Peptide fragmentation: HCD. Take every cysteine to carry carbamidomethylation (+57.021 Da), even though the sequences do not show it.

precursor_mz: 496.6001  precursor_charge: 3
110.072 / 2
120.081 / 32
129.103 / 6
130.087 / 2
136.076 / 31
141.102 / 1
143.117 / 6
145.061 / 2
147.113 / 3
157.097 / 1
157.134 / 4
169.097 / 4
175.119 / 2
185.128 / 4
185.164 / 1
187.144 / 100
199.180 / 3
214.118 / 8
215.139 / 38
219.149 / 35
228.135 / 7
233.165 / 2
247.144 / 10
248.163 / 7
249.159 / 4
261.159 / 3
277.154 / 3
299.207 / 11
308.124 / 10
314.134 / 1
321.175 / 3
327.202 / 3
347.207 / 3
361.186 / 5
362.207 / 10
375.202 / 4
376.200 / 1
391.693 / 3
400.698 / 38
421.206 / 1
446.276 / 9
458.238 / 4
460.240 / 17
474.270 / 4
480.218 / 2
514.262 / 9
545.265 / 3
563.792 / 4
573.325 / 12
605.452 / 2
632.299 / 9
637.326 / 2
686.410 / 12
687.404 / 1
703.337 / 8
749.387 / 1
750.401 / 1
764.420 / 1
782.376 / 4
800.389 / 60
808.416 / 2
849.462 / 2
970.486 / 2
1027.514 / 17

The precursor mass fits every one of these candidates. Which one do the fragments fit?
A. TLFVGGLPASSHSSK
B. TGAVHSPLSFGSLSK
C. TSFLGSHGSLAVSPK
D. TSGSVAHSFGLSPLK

Answer: A

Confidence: firm
Explained peaks:
imm H: 110.072
imm F: 120.081
y1-H2O: 129.103
y1-NH3: 130.087
internal-PA-CO: 141.102
y1: 147.113
internal-VG: 157.097
internal-PA: 169.097
a2: 187.144
internal-VGG: 214.118
b2: 215.139
internal-FV-CO: 219.149
internal-GGL: 228.135
internal-LF-CO: 233.165
internal-FV: 247.144
internal-LF: 261.159
y3: 321.175
internal-VGGL: 327.202
internal-FVGG: 361.186
b3: 362.207
y12+++: 376.200
y8-H2O++: 391.693
y8++: 400.698
y4: 458.238
internal-PASSH: 480.218
y11++: 514.262
y5: 545.265
y12++: 563.792
y6: 632.299
y13++: 637.326
y7: 703.337
y8-H2O: 782.376
y8: 800.389
y10: 970.486
y11: 1027.514